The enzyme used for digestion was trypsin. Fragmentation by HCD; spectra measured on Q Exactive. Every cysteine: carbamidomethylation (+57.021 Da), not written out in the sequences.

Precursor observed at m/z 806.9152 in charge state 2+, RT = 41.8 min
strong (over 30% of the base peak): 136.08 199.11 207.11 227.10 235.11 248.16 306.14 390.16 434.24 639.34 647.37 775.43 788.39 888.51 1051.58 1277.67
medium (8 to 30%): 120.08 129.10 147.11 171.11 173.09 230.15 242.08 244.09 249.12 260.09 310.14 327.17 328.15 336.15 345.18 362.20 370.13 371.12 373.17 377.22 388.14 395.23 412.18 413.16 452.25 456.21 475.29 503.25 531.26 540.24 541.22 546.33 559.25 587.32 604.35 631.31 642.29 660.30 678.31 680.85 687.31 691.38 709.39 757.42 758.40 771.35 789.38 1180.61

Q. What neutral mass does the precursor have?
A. By the relation M = (m/z − 1.00728) × 2, M is 1611.816 Da.

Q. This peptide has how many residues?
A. 14 residues.

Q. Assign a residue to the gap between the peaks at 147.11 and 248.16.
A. Gap: 101.05 | Match: threonine (T) | Residue mass: 101.05

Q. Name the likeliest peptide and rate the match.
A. YATPEYIQTALNTK 0.99

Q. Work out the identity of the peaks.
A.
  235.11 b2+
  227.10 internal PE
  207.11 a2+
  1051.58 y9+
  136.08 imm Y
  390.16 internal PEY
  1277.67 y11+
  248.16 y2+
  199.11 internal TP
  888.51 y8+
  775.43 y7+
  647.37 y6+
  639.34 y11++
  758.40 y7-NH3+
  362.20 y3+
  345.18 y3-NH3+
  310.14 internal TPE-H2O
  336.15 b3+
  230.15 y2-H2O+
  129.10 y1-H2O+
  147.11 y1+
  546.33 y5+
  1180.61 y10+
  631.31 internal PEYIQ
  328.15 internal TPE
  173.09 internal AT
  171.11 internal TP-CO
  680.85 y12-H2O++
  757.42 y7-H2O+
  503.25 internal PEYI

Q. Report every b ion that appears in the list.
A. b2 and b3.